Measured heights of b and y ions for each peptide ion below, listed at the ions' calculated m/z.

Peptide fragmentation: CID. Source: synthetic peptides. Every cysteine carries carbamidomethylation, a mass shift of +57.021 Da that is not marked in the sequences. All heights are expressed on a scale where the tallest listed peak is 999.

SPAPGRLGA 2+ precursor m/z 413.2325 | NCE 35
(147.076, 3) "y2"
(185.092, 222) "b2"
(237.145, 1) "y5(2+)"
(256.129, 453) "b3"
(260.160, 5) "y3"
(285.672, 260) "y6(2+)"
(321.190, 513) "y7(2+)"
(340.198, 15) "b7(2+)"
(353.182, 13) "b4"
(368.709, 41) "b8(2+)"
(369.716, 186) "y8(2+)"
(416.262, 1) "y4"
(473.283, 82) "y5"
(566.305, 9) "b6"
(570.336, 999) "y6"
(641.373, 247) "y7"
(679.389, 7) "b7"
(736.410, 5) "b8"
(738.426, 3) "y8"

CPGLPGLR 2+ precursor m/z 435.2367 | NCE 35
(175.119, 43) "y1"
(221.642, 23) "y4(2+)"
(258.091, 98) "b2"
(278.184, 4) "y5(2+)"
(288.203, 152) "y2"
(315.112, 111) "b3"
(345.224, 30) "y3"
(355.221, 163) "y7(2+)"
(428.196, 339) "b4"
(442.277, 999) "y4"
(525.249, 9) "b5"
(555.361, 65) "y5"
(582.270, 54) "b6"
(612.383, 325) "y6"
(695.354, 26) "b7"
(709.436, 34) "y7"

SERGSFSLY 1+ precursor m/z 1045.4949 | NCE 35
(295.165, 3) "y2"
(373.183, 137) "b3"
(382.197, 6) "y3"
(430.204, 34) "b4"
(517.237, 43) "b5"
(529.266, 6) "y4"
(616.298, 3) "y5"
(664.305, 82) "b6"
(673.319, 11) "y6"
(751.337, 163) "b7"
(829.420, 999) "y7"
(864.421, 407) "b8"
(958.463, 31) "y8"

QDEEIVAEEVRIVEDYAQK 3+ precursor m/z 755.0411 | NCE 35
(244.093, 14) "b2"
(255.140, 3) "y4(2+)"
(275.171, 6) "y2"
(346.208, 12) "y3"
(373.135, 16) "b3"
(377.174, 1) "y6(2+)"
(426.709, 7) "y7(2+)"
(483.251, 7) "y8(2+)"
(502.178, 20) "b4"
(509.272, 262) "y4"
(561.301, 81) "y9(2+)"
(610.835, 237) "y10(2+)"
(615.262, 38) "b5"
(624.299, 72) "y5"
(649.815, 44) "b11(2+)"
(675.357, 169) "y11(2+)"
(706.357, 41) "b12(2+)"
(714.330, 50) "b6"
(739.878, 177) "y12(2+)"
(753.341, 2) "y6"
(775.396, 798) "y13(2+)"
(785.368, 21) "b7"
(820.412, 15) "b14(2+)"
(824.931, 999) "y14(2+)"
(852.410, 57) "y7"
(881.473, 362) "y15(2+)"
(914.410, 22) "b8"
(945.994, 217) "y16(2+)"
(959.457, 5) "b16(2+)"
(965.494, 45) "y8"
(994.976, 11) "b17(2+)"
(1010.515, 308) "y17(2+)"
(1043.453, 8) "b9"
(1059.005, 46) "b18(2+)"
(1068.029, 55) "y18(2+)"
(1121.595, 4) "y9"
(1142.521, 12) "b10"
(1220.663, 3) "y10"
(1298.622, 1) "b11"
(1411.706, 2) "b12"
(1639.817, 1) "b14"

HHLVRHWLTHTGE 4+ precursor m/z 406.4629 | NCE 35
(130.075, 93) "b3(3+)"
(138.066, 13) "b2(2+)"
(148.060, 177) "y1"
(163.097, 3) "b4(3+)"
(205.082, 95) "y2"
(215.131, 8) "b5(3+)"
(222.098, 13) "y4(2+)"
(244.142, 17) "b4(2+)"
(260.817, 88) "b6(3+)"
(275.125, 110) "b2"
(306.130, 123) "y3"
(322.193, 48) "b5(2+)"
(322.844, 251) "b7(3+)"
(329.164, 80) "y6(2+)"
(360.539, 216) "b8(3+)"
(379.525, 105) "y9(3+)"
(388.209, 282) "b3"
(390.722, 999) "b6(2+)"
(394.221, 65) "b9(3+)"
(412.548, 16) "y10(3+)"
(422.203, 67) "y7(2+)"
(439.907, 402) "b10(3+)"
(443.188, 29) "y4"
(450.242, 74) "y11(3+)"
(473.590, 241) "b11(3+)"
(483.762, 399) "b7(2+)"
(487.278, 138) "b4"
(492.597, 320) "b12(3+)"
(495.928, 260) "y12(3+)"
(540.304, 79) "b8(2+)"
(544.236, 315) "y5"
(568.783, 52) "y9(2+)"
(590.828, 138) "b9(2+)"
(618.318, 31) "y10(2+)"
(643.379, 26) "b5"
(657.320, 79) "y6"
(659.357, 64) "b10(2+)"
(674.860, 10) "y11(2+)"
(709.881, 4) "b11(2+)"
(738.392, 2) "b12(2+)"
(780.438, 2) "b6"
(843.400, 10) "y7"
(1079.601, 2) "b8"
(1180.649, 1) "b9"

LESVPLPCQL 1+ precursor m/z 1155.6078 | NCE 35
(420.191, 19) "y3"
(517.244, 638) "y4"
(630.328, 10) "y5"
(639.371, 10) "b6"
(727.381, 999) "y6"
(736.424, 1) "b7"
(826.449, 49) "y7"
(896.455, 17) "b8"
(913.481, 52) "y8"
(1024.513, 105) "b9"
(1042.524, 11) "y9"

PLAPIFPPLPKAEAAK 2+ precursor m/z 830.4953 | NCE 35
(282.181, 53) "b3"
(289.187, 14) "y3"
(379.234, 24) "b4"
(414.253, 6) "y8(2+)"
(418.230, 12) "y4"
(462.779, 10) "y9(2+)"
(489.267, 16) "y5"
(492.318, 82) "b5"
(511.306, 82) "y10(2+)"
(584.840, 40) "y11(2+)"
(586.366, 11) "b11(2+)"
(617.362, 24) "y6"
(621.884, 15) "b12(2+)"
(639.386, 441) "b6"
(641.382, 34) "y12(2+)"
(686.405, 17) "b13(2+)"
(689.908, 939) "y13(2+)"
(714.414, 70) "y7"
(725.427, 360) "y14(2+)"
(736.439, 52) "b7"
(757.443, 50) "b15(2+)"
(781.969, 46) "y15(2+)"
(924.551, 83) "y9"
(946.576, 44) "b9"
(1021.604, 999) "y10"
(1043.629, 15) "b10"
(1168.672, 158) "y11"
(1171.724, 14) "b11"
(1242.761, 5) "b12"
(1281.757, 30) "y12"
(1371.803, 27) "b13"
(1378.809, 160) "y13"
(1442.841, 8) "b14"
(1449.846, 12) "y14"
(1513.878, 11) "b15"
(1562.930, 4) "y15"

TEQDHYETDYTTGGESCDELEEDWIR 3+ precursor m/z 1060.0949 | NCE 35
(359.156, 4) "b3"
(359.680, 4) "y5(2+)"
(424.201, 6) "y6(2+)"
(452.178, 18) "b7(2+)"
(474.183, 197) "b4"
(474.282, 197) "y3"
(560.215, 11) "b9(2+)"
(589.309, 378) "y4"
(611.242, 20) "b5"
(641.747, 40) "b10(2+)"
(682.793, 58) "y10(2+)"
(692.270, 63) "b11(2+)"
(718.352, 451) "y5"
(726.309, 102) "y11(2+)"
(742.794, 66) "b12(2+)"
(771.305, 36) "b13(2+)"
(774.305, 44) "b6"
(790.830, 93) "y12(2+)"
(799.816, 159) "b14(2+)"
(819.341, 176) "y13(2+)"
(847.394, 999) "y6"
(864.337, 477) "b15(2+)"
(898.376, 461) "y15(2+)"
(903.348, 143) "b7"
(907.853, 186) "b16(2+)"
(948.899, 426) "y16(2+)"
(960.479, 447) "y7"
(987.868, 152) "b17(2+)"
(1004.396, 132) "b8"
(1030.431, 282) "y17(2+)"
(1045.382, 113) "b18(2+)"
(1087.945, 38) "y18(2+)"
(1089.521, 158) "y8"
(1109.903, 95) "b19(2+)"
(1119.422, 207) "b9"
(1138.468, 54) "y19(2+)"
(1166.445, 414) "b20(2+)"
(1204.548, 237) "y9"
(1230.966, 411) "b21(2+)"
(1282.486, 396) "b10"
(1284.521, 105) "y21(2+)"
(1295.488, 346) "b22(2+)"
(1353.001, 265) "b23(2+)"
(1353.051, 265) "y22(2+)"
(1364.579, 289) "y10"
(1383.534, 180) "b11"
(1410.564, 27) "y23(2+)"
(1446.041, 138) "b24(2+)"
(1451.611, 512) "y11"
(1474.594, 20) "y24(2+)"
(1484.581, 193) "b12"
(1502.583, 331) "b25(2+)"
(1539.115, 19) "y25(2+)"
(1541.603, 92) "b13"
(1580.653, 81) "y12"
(1598.624, 70) "b14"
(1637.675, 69) "y13"
(1694.696, 97) "y14"
(1727.667, 89) "b15"
(1795.744, 42) "y15"
(1814.699, 16) "b16"
(1896.792, 2) "y16"
(1974.729, 3) "b17"

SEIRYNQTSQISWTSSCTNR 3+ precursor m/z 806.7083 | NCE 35
(243.637, 5) "b4(2+)"
(289.162, 5) "y2"
(319.140, 8) "y5(2+)"
(325.169, 7) "b5(2+)"
(330.166, 16) "b3"
(382.190, 12) "b6(2+)"
(390.210, 33) "y3"
(413.180, 38) "y7(2+)"
(446.220, 4) "b7(2+)"
(486.267, 16) "b4"
(506.219, 74) "y8(2+)"
(540.259, 50) "b9(2+)"
(549.735, 41) "y9(2+)"
(550.240, 97) "y4"
(604.289, 121) "b10(2+)"
(606.277, 29) "y10(2+)"
(637.272, 210) "y5"
(649.330, 31) "b5"
(660.831, 259) "b11(2+)"
(670.307, 38) "y11(2+)"
(704.347, 147) "b12(2+)"
(724.304, 286) "y6"
(763.373, 93) "b6"
(764.346, 91) "y13(2+)"
(797.386, 999) "b13(2+)"
(825.352, 268) "y7"
(828.376, 26) "y14(2+)"
(847.910, 280) "b14(2+)"
(885.397, 28) "y15(2+)"
(891.426, 238) "b15(2+)"
(891.432, 238) "b7"
(934.942, 98) "b16(2+)"
(966.929, 27) "y16(2+)"
(992.480, 29) "b8"
(1011.431, 174) "y8"
(1014.958, 41) "b17(2+)"
(1044.979, 28) "y17(2+)"
(1065.481, 66) "b18(2+)"
(1079.512, 42) "b9"
(1098.463, 229) "y9"
(1122.503, 78) "b19(2+)"
(1207.570, 43) "b10"
(1211.547, 37) "y10"
(1320.654, 41) "b11"
(1339.606, 18) "y11"
(1407.686, 14) "b12"
(1426.638, 15) "y12"
(1593.766, 3) "b13"
(1781.845, 3) "b15"

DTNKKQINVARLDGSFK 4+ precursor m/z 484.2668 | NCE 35
(147.113, 69) "y1"
(191.110, 8) "y3(2+)"
(196.443, 8) "b5(3+)"
(217.082, 109) "b2"
(230.114, 8) "b4(2+)"
(239.129, 15) "b6(3+)"
(277.134, 22) "y5(2+)"
(294.161, 65) "b5(2+)"
(294.181, 65) "y2"
(314.838, 23) "b8(3+)"
(331.125, 44) "b3"
(331.522, 44) "y9(3+)"
(358.190, 111) "b6(2+)"
(369.537, 24) "y10(3+)"
(371.540, 71) "b10(3+)"
(381.213, 41) "y3"
(407.231, 107) "y11(3+)"
(411.727, 60) "y7(2+)"
(414.732, 116) "b7(2+)"
(423.574, 80) "b11(3+)"
(438.235, 492) "y4"
(447.246, 999) "y8(2+)"
(449.917, 98) "y12(3+)"
(459.220, 135) "b4"
(461.269, 283) "b12(3+)"
(492.616, 257) "y13(3+)"
(496.780, 671) "y9(2+)"
(499.611, 199) "b13(3+)"
(518.618, 128) "b14(3+)"
(521.288, 83) "b9(2+)"
(535.314, 613) "y14(3+)"
(547.629, 470) "b15(3+)"
(553.262, 243) "y5"
(556.807, 122) "b10(2+)"
(587.315, 589) "b5"
(596.651, 984) "b16(3+)"
(607.011, 182) "y16(3+)"
(610.343, 525) "y11(2+)"
(666.346, 153) "y6"
(674.373, 358) "y12(2+)"
(691.399, 54) "b12(2+)"
(715.373, 44) "b6"
(738.420, 310) "y13(2+)"
(748.913, 11) "b13(2+)"
(777.423, 64) "b14(2+)"
(820.939, 699) "b15(2+)"
(822.447, 277) "y7"
(828.457, 29) "b7"
(859.489, 5) "y15(2+)"
(893.484, 26) "y8"
(894.474, 16) "b16(2+)"
(942.500, 9) "b8"
(992.552, 2) "y9"
(1041.569, 1) "b9"
(1106.595, 2) "y10"
(1219.679, 1) "y11"